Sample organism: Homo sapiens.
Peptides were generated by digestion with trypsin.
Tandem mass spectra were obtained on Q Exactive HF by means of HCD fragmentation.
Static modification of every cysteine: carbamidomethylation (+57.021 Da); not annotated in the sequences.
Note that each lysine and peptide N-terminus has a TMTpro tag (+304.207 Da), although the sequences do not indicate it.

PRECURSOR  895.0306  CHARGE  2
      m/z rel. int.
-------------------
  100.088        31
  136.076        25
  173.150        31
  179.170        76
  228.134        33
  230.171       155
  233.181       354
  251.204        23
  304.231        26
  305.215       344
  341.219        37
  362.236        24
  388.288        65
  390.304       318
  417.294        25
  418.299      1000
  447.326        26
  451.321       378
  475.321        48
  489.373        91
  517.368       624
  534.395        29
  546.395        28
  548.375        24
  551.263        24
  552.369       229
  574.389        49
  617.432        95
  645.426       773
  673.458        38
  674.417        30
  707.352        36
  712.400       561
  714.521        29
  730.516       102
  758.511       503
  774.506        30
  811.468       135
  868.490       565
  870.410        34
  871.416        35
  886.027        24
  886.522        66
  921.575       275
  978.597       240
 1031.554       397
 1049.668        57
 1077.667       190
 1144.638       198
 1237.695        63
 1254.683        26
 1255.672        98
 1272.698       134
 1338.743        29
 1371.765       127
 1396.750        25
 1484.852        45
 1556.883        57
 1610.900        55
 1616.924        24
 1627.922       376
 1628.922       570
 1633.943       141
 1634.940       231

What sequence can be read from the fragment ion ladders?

Precursor m/z = 895.0306, charge = 2+, neutral mass = 1788.047 Da.

y ladder, starting at 19.018 for water plus a proton, read from the C-terminus:
y1 451.321: +432.303 = K(+304.21)
y2 552.369: +101.048 = T
y3 712.400: +160.031 = C(+57.02)
y4 811.468: +99.068 = V
y5 868.490: +57.022 = G
y6 1031.554: +163.064 = Y
y7 1144.638: +113.084 = L/I
y8 1272.698: +128.060 = Q
y9 1371.765: +99.067 = V
Step from the final y ion to the whole peptide (MH+): 417.29 = L/I with the terminal +304.21

b series read N-terminus first; origin at a proton (1.007):
b1 418.299: +417.292 = L/I with the terminal +304.21
b2 517.368: +99.069 = V
b3 645.426: +128.058 = Q
b4 758.511: +113.085 = L/I
b5 921.575: +163.064 = Y
b6 978.597: +57.022 = G
b7 1077.667: +99.070 = V
b8 1237.695: +160.028 = C(+57.02)
b9 1338.743: +101.048 = T
Difference between MH+ less water and the last b ion: 432.30 = K(+304.21)

The sequence assigned to this spectrum is LVQLYGVCTK, and its computed mass is 1788.046 Da. The mass differences alone cannot distinguish L from I.

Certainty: 0.99
Fragment matches:
136.076,imm(Y)
228.134,internal VQ
305.215,cleaved tag
341.219,internal VQL
390.304,a1
418.299,b1
451.321,y1
489.373,a2
517.368,b2
552.369,y2
617.432,a3
645.426,b3
712.400,y3
730.516,a4
758.511,b4
811.468,y4
868.490,y5
886.027,prec-H2O^2+
886.522,prec-NH3^2+
921.575,b5
978.597,b6
1031.554,y6
1049.668,a7
1077.667,b7
1144.638,y7
1237.695,b8
1254.683,y8-H2O
1255.672,y8-NH3
1272.698,y8
1338.743,b9
1371.765,y9